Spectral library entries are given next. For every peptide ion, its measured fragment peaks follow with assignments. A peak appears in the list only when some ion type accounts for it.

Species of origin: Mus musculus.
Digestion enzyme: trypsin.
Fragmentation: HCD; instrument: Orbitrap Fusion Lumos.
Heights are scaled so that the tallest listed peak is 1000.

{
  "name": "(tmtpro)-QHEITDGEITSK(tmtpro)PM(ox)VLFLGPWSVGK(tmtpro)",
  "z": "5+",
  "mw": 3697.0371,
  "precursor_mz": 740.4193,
  "msms": [[110.0714,84,"immonium H"],[120.0808,83,"immonium F"],[155.0817,77,"internal GP"],[159.0918,78,"immonium W"],[245.0956,207,"internal PM(ox)"],[256.1447,141,"internal PW-CO"],[284.1395,93,"internal PW"],[285.6699,82,"b2 2+"],[305.2146,162,"whole tag"],[344.1639,209,"internal PM(ox)V"],[350.1911,262,"b3 2+"],[353.1614,59,"internal PWS-H2O"],[371.1714,32,"internal PWS"],[406.7333,122,"b4 2+"],[433.2734,97,"b1"],[448.2513,50,"b5-H2O 2+"],[451.3202,210,"y1"],[457.2511,141,"internal PM(ox)VL"],[502.3311,67,"internal SK(tmtpro)-H2O"],[508.3419,1000,"y2"],[514.7707,134,"b6 2+"],[520.3414,63,"internal SK(tmtpro)"],[543.2815,104,"b7 2+"],[570.3326,79,"b2"],[603.3796,90,"internal TSK(tmtpro)-H2O"],[604.3175,36,"internal PM(ox)VLF"],[607.4109,217,"y3"],[607.8031,528,"b8 2+"],[621.3890,74,"internal TSK(tmtpro)"],[664.3456,188,"b9 2+"],[694.4429,234,"y4"],[699.3754,93,"b3"],[705.8633,62,"b10-H2O 2+"],[706.3550,32,"b10-NH3 2+"],[714.8689,79,"b10 2+"],[812.4592,88,"b4"],[880.5237,47,"y5"],[960.5397,59,"y6-NH3"],[965.5315,144,"b12-H2O 2+"],[974.5369,359,"b12 2+"],[977.5760,41,"y6"],[1028.5337,66,"b6"],[1214.5962,65,"b8"]]
}
Certainty: 99%

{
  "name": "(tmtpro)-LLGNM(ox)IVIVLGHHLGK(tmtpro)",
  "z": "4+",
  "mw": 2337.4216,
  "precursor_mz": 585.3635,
  "msms": [[110.0715,147,"immonium H"],[172.0720,76,"internal GN"],[185.1651,141,"internal IV-CO"],[213.1601,150,"internal IV"],[251.1508,51,"internal HL"],[275.1255,50,"internal HH"],[305.2152,57,"whole tag"],[308.1722,54,"internal LGH"],[312.2286,49,"internal VIV"],[379.7464,235,"y4 2+"],[390.3039,56,"a1"],[407.2404,45,"internal VLGH"],[418.2994,293,"b1"],[445.2314,64,"internal LGHH"],[448.2763,150,"y5 2+"],[451.3207,102,"y1"],[476.7844,122,"y6 2+"],[508.3424,674,"y2"],[531.3836,298,"b2"],[533.3290,270,"y7 2+"],[582.8634,308,"y8 2+"],[588.4056,280,"b3"],[621.4270,490,"y3"],[639.4061,547,"y9 2+"],[674.4534,52,"a4"],[688.9400,498,"y10 2+"],[702.4486,1000,"b4"],[745.4822,128,"y11 2+"],[758.4866,399,"y4"],[785.4857,115,"b5-CH4SO"],[849.4843,510,"b5"],[952.5679,78,"y6"],[962.5681,117,"b6"]]
}
Certainty: 99%

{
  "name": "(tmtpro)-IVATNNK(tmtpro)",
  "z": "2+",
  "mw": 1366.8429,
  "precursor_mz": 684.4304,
  "msms": [[305.2148,540,"whole tag"],[390.3040,467,"a1"],[418.2990,1000,"b1"],[451.3203,285,"y1"],[489.3723,58,"a2"],[517.3677,515,"b2"],[565.3635,215,"y2"],[588.4051,405,"b3"],[662.3739,70,"y3-NH3"],[675.9149,76,"parent-NH3 2+"],[679.4069,247,"y3"],[689.4532,167,"b4"],[780.4547,297,"y4"],[803.4951,119,"b5"],[851.4921,381,"y5"],[917.5413,121,"b6"],[933.5387,64,"y6-NH3"],[950.5607,388,"y6"]]
}
Certainty: 99%

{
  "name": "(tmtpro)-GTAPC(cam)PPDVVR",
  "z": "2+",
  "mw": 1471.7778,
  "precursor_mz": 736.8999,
  "msms": [[175.1191,482,"y1"],[274.1880,103,"y2"],[305.2143,300,"whole tag"],[310.1408,326,"internal PPD"],[312.1562,49,"internal PDV"],[362.2360,144,"b1"],[373.2560,1000,"y3"],[409.2083,176,"internal PPDV"],[435.2896,91,"a2"],[463.2820,226,"b2"],[506.3261,104,"a3"],[508.2773,106,"internal PPDVV"],[534.3218,540,"b3"],[567.2230,70,"internal PC(cam)PPD"],[585.3326,74,"y5"],[664.3772,55,"y6-H2O"],[665.3633,345,"y6-NH3"],[682.3891,391,"y6"],[763.4072,128,"a5"],[791.4053,494,"b5"],[842.4169,52,"y7"],[922.4439,108,"y8-NH3"],[939.4701,518,"y8"],[1010.5036,197,"y9"],[1100.5303,146,"b8"],[1111.5447,95,"y10"]]
}
Certainty: 99%

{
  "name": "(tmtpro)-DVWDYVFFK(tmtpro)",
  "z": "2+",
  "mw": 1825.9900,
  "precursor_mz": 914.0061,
  "msms": [[120.0806,94,"immonium F"],[159.0912,38,"immonium W"],[302.1138,53,"internal WD"],[305.2144,251,"whole tag"],[401.1828,58,"internal VWD"],[410.2060,38,"internal YVF"],[420.2413,799,"b1"],[451.3198,551,"y1"],[491.3139,146,"a2"],[519.3091,374,"b2"],[598.3884,428,"y2"],[677.3929,89,"a3"],[705.3877,189,"b3"],[745.4575,651,"y3"],[820.4164,1000,"b4"],[844.5295,227,"y4"],[955.4832,175,"a5"],[983.4791,706,"b5"],[1007.5886,227,"y5"],[1054.5598,136,"a6"],[1082.5496,513,"b6"],[1122.6145,115,"y6"],[1229.6168,276,"b7"],[1308.7019,90,"y7"],[1376.6837,53,"b8"]]
}
Certainty: 99%

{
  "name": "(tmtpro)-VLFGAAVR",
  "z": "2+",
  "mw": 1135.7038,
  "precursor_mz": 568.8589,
  "msms": [[120.0809,1000,"immonium F"],[158.0924,95,"y1-NH3"],[175.1191,700,"y1"],[257.1609,111,"y2-NH3"],[305.2147,439,"whole tag"],[376.2878,140,"a1"],[404.2832,380,"b1"],[517.3671,198,"b2"],[620.3545,124,"y6"],[664.4382,107,"b3"],[721.4581,313,"b4"],[733.4369,385,"y7"],[792.4972,327,"b5"],[863.5323,434,"b6"]]
}
Certainty: 99%